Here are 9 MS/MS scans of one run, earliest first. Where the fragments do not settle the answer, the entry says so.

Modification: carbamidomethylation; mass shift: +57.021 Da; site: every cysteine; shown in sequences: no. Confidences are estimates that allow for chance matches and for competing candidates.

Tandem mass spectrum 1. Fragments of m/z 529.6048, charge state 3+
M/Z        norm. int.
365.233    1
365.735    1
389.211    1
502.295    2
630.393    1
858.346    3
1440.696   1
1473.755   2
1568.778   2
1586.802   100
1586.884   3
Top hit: (ac)-AENKEEDVKLGANK - fairly confident, 90%
Chemical formula: C66H111N19O26; Mass error: -1.4 ppm; Backbone bonds with an ion: 6 of 13; Precursor neutral mass: 1585.793 Da
What each peak is:
mz,ion
365.233,y7²⁺
389.211,y4
502.295,y5
630.393,y6
858.346,b7
1440.696,b13
1473.755,y13
1586.802,parent

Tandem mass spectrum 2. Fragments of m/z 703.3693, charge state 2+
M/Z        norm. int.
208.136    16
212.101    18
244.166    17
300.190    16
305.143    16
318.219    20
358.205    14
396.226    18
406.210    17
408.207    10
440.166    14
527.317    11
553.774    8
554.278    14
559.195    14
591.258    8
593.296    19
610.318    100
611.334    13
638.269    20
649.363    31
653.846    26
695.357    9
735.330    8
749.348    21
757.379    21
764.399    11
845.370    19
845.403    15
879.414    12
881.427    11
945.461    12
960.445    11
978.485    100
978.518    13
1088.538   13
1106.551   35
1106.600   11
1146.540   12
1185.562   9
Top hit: SVIQVDDYKNPK - confident, 99%
Chemical formula: C62H100N16O21; Mass error: -0.6 ppm; Backbone bonds with an ion: 8 of 11; Precursor neutral mass: 1404.724 Da
What each peak is:
mz,ion
212.101,int(NP)
244.166,y2
300.190,b3
358.205,y3
406.210,int(YKN)
527.317,b5
553.774,y9²⁺
610.318,y10²⁺
649.363,y5
757.379,b7
764.399,y6
879.414,y7
978.485,y8
1088.538,y9-H2O
1106.551,y9

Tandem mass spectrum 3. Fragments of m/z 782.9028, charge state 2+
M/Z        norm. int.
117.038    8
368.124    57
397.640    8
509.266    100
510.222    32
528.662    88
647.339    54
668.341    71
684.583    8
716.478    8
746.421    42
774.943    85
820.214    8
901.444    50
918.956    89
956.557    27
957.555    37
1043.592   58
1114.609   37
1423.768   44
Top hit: SYAEASPLVETNKR - fairly confident, 90%
Chemical formula: C67H109N19O24; Mass error: +1.1 ppm; Backbone bonds with an ion: 4 of 13; Precursor neutral mass: 1563.791 Da
What each peak is:
mz,ion
746.421,y6
956.557,y8
1043.592,y9
1114.609,y10

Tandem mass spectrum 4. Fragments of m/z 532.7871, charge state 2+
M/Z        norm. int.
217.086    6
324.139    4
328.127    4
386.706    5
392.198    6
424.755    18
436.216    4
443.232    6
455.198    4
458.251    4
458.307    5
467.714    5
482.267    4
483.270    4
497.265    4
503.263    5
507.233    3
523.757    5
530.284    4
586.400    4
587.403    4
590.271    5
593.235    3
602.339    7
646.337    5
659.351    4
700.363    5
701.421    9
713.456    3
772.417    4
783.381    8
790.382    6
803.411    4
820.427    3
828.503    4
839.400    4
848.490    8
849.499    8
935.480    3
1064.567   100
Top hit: TDFDKVLAR - confident, 99%
Chemical formula: C47H77N13O15; Mass error: -6.2 ppm; Backbone bonds with an ion: 5 of 8; Precursor neutral mass: 1063.560 Da
What each peak is:
mz,ion
217.086,b2
424.755,y7²⁺
458.307,y4
482.267,y8²⁺
586.400,y5
701.421,y6
848.490,y7
849.499,y7+i
1064.567,parent

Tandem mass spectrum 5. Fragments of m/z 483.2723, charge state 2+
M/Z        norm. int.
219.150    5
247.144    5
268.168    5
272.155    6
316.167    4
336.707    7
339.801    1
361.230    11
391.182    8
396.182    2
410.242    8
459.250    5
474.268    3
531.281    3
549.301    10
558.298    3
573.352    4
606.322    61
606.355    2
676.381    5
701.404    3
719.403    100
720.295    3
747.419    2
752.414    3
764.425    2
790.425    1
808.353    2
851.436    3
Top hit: FVLGTSVSR - fairly confident, 90%
Chemical formula: C43H72N12O13; Mass error: -4.3 ppm; Backbone bonds with an ion: 3 of 8; Precursor neutral mass: 964.530 Da
What each peak is:
mz,ion
219.150,a2
247.144,b2
474.268,parent-H2O²⁺
531.281,y5-H2O
549.301,y5
606.322,y6
701.404,y7-H2O
719.403,y7

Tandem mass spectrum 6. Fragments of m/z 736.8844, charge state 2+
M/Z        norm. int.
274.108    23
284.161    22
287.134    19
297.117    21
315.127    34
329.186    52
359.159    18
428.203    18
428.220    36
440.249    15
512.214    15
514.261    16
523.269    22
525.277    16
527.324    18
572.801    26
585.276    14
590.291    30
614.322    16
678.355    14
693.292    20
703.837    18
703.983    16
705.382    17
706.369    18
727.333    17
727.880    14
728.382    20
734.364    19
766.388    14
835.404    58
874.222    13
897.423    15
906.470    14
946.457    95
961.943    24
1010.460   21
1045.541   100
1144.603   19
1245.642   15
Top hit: VQTVVGDIATQGER - tentative, 45%; else VQTVVGDLATQGER - tentative, 45%
These differ only by I and L, which have the same mass.
Precursor neutral mass: 1471.754 Da
What each peak is, taking the likeliest candidate:
mz,ion
287.134,y2-NH3
329.186,b3
514.261,y10-H2O²⁺
523.269,y10²⁺
527.324,b5
572.801,y11²⁺
590.291,y5
614.322,y12-H2O²⁺
678.355,y13-H2O²⁺
727.880,parent-H2O²⁺
728.382,parent-NH3²⁺
946.457,y9
1045.541,y10
1144.603,y11
1245.642,y12

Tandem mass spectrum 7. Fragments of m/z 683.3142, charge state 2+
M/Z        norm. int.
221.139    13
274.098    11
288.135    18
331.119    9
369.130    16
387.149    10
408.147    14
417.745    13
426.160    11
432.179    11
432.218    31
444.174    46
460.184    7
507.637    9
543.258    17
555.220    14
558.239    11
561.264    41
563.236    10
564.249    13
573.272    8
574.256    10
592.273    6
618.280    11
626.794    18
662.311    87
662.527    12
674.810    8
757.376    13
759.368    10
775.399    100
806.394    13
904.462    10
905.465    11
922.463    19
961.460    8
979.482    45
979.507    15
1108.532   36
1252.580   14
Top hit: (ac)-ASGEGFLTEEQR - confident, 99%
Chemical formula: C57H88N16O23; Mass error: -5.1 ppm; Backbone bonds with an ion: 8 of 11; Precursor neutral mass: 1364.614 Da
What each peak is:
mz,ion
387.149,b4
426.160,b5-H2O
432.218,y3
444.174,b5
543.258,y4-H2O
561.264,y4
618.280,y11-NH3²⁺
626.794,y11²⁺
662.311,y5
674.810,parent-NH3²⁺
757.376,y6-H2O
775.399,y6
904.462,y7-H2O
922.463,y7
961.460,y8-H2O
979.482,y8
1108.532,y9
1252.580,y11

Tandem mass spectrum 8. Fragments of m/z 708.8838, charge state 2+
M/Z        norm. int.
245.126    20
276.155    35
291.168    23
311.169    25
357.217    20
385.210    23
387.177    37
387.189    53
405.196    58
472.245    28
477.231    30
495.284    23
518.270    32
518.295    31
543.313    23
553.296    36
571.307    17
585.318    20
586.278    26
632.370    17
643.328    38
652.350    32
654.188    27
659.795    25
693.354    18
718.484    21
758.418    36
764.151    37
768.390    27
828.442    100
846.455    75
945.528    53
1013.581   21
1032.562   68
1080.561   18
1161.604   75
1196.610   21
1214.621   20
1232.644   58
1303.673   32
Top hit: LAAESVQSLLEEK - confident, 99%
Chemical formula: C61H105N15O23; Mass error: +1.6 ppm; Backbone bonds with an ion: 8 of 12; Precursor neutral mass: 1415.753 Da
What each peak is:
mz,ion
276.155,y2
357.217,a4
385.210,b4
387.189,y3-H2O
405.196,y3
472.245,b5
543.313,a6
553.296,b6-H2O
571.307,b6
643.328,y12-H2O²⁺
652.350,y12²⁺
768.390,b8-H2O
828.442,y7-H2O
846.455,y7
945.528,y8
1032.562,y9
1161.604,y10
1214.621,y11-H2O
1232.644,y11
1303.673,y12

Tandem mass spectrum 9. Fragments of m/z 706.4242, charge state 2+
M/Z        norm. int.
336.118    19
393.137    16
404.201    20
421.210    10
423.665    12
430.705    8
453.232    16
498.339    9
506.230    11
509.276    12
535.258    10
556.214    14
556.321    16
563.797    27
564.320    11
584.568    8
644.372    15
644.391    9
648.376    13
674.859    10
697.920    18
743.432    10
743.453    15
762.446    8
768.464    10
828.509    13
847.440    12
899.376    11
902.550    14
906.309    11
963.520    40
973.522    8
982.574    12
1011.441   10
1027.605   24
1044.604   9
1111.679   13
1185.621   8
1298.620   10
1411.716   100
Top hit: KATLMVGNVLPLR - fairly confident, 90%
Chemical formula: C63H114N18O16S; Mass error: -3.0 ppm; Backbone bonds with an ion: 4 of 12; Precursor neutral mass: 1410.834 Da
What each peak is:
mz,ion
498.339,y4
644.372,b6
697.920,parent-NH3²⁺
768.464,y7
1027.605,b10
1111.679,y10

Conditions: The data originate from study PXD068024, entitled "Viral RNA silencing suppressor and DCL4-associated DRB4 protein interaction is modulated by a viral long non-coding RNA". In terms of species, the sample is from Nicotiana benthamiana. The study searches for host protein partners of the beet necrotic yellow vein virus silencing suppressor p14 in Nicotiana benthamiana leaves. Partners were captured by anti-Flag immunoprecipitation of transiently expressed Flag-p14 (against untagged p14) and by TurboID proximity labelling of TurboID-EYFP-p14 (against TurboID-EYFP), three biological replicates per construct, followed by LC-MS/MS. Experimental condition: material: leaf; treatment: TurboID-EYFP-p14 (bait); extract: streptavidin enrichment of biotinylated proteins; dose: 200 µM biotin; time: 40 h post-infiltration plus 6 h biotin; method: timsTOF Pro 2, DDA. The proteins had been digested by trypsin.